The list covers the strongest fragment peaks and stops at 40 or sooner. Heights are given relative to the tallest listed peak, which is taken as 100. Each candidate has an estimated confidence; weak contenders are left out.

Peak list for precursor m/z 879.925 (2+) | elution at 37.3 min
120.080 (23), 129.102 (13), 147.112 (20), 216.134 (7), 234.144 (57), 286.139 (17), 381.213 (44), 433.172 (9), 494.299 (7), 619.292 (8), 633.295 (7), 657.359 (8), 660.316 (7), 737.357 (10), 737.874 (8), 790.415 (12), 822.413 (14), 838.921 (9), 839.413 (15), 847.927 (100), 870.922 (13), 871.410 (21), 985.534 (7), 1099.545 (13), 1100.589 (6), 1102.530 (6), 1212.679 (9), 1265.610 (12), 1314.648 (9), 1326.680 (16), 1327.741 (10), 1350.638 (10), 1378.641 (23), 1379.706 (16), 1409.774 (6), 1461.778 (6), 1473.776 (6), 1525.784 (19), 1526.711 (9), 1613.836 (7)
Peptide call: DGIM[Oxidation]NLNGRDYIFSK
Posterior probability: 0.99
Modifications: oxidation on M4; Formula: C76H119N21O25S; Theoretical neutral mass: 1757.8407 Da; Cleavages seen: 9 of 14; Source protein: Transcription initiation factor IIA subunit 1 (GTF2A1, P52655); Precursor neutral mass: 1757.835 Da; Order taken from the database: G2-I3, N5-L6, N7-D10
Annotation:
precursor-CH4SO++ 847.927
y2 234.144
y3 381.213
immonium F 120.080
b12 1378.641
precursor-NH3++ 871.410
y1 147.112
b3 286.139
y11 1326.680
y14++ 822.413
precursor-H2O++ 870.922
y9 1099.545
y1-H2O 129.102
y14-CH4SO++ 790.415
y12++ 737.357
a12 1350.638
b12-CH4SO 1314.648
b4 433.172
y5 657.359
y4 494.299
y2-H2O 216.134

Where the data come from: Sample source (organism): Homo sapiens. Digestion enzyme: trypsin. Which fragmentation method? HCD.